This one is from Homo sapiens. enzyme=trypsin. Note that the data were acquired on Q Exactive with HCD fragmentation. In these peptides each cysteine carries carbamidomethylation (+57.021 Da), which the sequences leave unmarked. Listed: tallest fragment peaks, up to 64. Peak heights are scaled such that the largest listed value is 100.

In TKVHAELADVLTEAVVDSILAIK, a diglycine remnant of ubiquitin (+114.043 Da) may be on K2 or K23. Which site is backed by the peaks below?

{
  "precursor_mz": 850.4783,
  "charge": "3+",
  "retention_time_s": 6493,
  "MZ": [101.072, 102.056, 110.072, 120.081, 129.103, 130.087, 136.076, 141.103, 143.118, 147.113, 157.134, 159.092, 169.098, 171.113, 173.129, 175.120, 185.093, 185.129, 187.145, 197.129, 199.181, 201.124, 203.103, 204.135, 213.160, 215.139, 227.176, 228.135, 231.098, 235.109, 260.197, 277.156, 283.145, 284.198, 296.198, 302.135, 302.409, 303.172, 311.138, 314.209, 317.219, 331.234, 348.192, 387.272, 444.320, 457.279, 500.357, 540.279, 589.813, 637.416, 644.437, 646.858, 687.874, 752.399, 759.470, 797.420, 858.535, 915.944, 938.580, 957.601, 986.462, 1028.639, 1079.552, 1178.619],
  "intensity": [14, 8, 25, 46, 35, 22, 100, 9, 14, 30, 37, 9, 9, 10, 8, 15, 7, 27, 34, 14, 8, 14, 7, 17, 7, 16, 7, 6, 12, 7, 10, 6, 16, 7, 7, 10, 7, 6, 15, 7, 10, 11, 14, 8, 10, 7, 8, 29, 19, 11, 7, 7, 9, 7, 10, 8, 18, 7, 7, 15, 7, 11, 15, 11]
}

There is a fit between y1 at 147.113, b9^2+ at 540.279 and b10^2+ at 589.813 and K2, and none between y1 at 147.113, b9^2+ at 540.279 and b10^2+ at 589.813 and K23. The modification sits at K2, so the peptide is TK(gg)VHAELADVLTEAVVDSILAIK.

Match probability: 0.99
Labelled peaks:
- 102.056: E immonium
- 110.072: H immonium
- 129.103: y1-H2O
- 130.087: y1-NH3
- 147.113: y1
- 260.197: y2
- 302.135: internal TEA
- 314.209: y3-NH3
- 331.234: y3
- 444.320: y4
- 540.279: b9^2+
- 589.813: b10^2+
- 644.437: y6
- 687.874: b12-H2O^2+
- 752.399: b13-H2O^2+
- 759.470: y7
- 858.535: y8
- 957.601: y9
- 1028.639: y10
- 1079.552: b9
- 1178.619: b10